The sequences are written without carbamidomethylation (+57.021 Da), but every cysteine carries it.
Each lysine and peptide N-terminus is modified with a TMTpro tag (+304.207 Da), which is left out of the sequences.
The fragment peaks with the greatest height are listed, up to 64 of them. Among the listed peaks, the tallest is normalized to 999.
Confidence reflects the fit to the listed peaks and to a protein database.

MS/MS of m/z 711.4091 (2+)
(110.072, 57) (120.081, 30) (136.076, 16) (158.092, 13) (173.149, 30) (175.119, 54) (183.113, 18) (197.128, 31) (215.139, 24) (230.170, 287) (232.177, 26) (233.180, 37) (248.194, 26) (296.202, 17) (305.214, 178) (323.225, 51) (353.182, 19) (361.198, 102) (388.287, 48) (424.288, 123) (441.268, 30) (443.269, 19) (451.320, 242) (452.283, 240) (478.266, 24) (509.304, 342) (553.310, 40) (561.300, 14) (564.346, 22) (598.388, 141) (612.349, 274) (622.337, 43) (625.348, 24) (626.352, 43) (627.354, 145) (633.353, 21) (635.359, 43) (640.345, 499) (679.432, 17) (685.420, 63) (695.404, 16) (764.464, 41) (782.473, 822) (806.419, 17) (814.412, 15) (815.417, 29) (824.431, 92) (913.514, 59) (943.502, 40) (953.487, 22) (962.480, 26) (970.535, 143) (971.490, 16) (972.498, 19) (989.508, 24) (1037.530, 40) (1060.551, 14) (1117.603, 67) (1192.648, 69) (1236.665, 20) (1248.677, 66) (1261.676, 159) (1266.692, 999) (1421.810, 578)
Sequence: FGMPSFK (confidence 0.99)
Molecular formula: C55[13C]14H106N10[15N]4O15S; Intensity explained: 59%; Source protein: LOW QUALITY PROTEIN: neuroblast differentiation-associated protein AHNAK-like (LOC103063636, A0A9F5N5L0)
Explained peaks:
782.473 → y4
1421.810 → p
640.345 → b3
509.304 → b2
612.349 → a3
451.320 → y1
452.283 → b1
305.214 → whole tag
970.535 → y6
598.388 → y2
424.288 → a1
824.431 → b5
685.420 → y3
913.514 → y5
622.337 → b3-H2O
764.464 → y4-H2O
943.502 → a6
120.081 → F immonium
953.487 → b6-H2O
972.498 → b6 13C
806.419 → b5-H2O
971.490 → b6

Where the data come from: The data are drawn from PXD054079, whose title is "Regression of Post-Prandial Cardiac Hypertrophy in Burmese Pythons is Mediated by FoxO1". Sample from Python bivittatus. The sample: material: heart ventricle tissue; mixed: pooled feeding timepoints (TMT multiplex). The proteins underwent trypsin digestion. Data acquired on Q Exactive HF-X. Where isotope peaks gave a fragment's charge, it was converted to its singly charged m/z.